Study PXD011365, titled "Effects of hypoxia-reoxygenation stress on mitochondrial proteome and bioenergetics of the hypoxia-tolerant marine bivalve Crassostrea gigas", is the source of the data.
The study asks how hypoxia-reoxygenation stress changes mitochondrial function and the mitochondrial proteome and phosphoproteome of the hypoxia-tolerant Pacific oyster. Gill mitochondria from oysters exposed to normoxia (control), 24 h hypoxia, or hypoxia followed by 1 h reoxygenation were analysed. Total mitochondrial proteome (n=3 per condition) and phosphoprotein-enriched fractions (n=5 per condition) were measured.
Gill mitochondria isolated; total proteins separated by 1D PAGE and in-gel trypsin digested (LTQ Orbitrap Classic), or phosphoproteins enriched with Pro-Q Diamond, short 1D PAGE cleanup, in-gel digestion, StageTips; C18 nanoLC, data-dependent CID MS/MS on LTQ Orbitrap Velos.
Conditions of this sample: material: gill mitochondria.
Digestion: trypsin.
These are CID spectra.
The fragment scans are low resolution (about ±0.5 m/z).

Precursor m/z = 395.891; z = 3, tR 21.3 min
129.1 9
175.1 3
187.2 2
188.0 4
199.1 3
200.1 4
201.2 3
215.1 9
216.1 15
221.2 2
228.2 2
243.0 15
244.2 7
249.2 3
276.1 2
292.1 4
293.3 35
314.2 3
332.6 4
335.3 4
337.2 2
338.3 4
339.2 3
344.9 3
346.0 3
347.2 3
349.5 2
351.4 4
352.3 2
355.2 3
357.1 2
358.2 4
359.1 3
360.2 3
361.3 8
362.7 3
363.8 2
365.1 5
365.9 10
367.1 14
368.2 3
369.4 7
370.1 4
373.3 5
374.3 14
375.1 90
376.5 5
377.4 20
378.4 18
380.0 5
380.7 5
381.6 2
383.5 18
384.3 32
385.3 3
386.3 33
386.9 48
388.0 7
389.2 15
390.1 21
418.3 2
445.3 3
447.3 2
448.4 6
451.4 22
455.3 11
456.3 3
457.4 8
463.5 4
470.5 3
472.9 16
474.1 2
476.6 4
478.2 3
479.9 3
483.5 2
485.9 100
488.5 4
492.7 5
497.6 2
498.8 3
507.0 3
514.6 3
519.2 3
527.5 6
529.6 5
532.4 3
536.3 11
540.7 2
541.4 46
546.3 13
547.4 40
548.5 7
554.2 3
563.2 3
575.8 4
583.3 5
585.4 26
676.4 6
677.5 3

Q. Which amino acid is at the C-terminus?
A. Arginine [R].

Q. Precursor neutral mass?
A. 1184.651 Da, calculated as (m/z − 1.00728) × 3.

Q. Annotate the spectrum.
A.
- 175.1: y1
- 375.1: y3
- 585.4: y5
- 293.3: y5 2+
- 457.4: y8 2+
- 485.9: y9 2+
- 536.3: y10 2+
- 216.1: b2
- 390.1: precursor-H2O 3+

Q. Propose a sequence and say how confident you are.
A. NTGEAKPISLR
Certainty: confident, 99%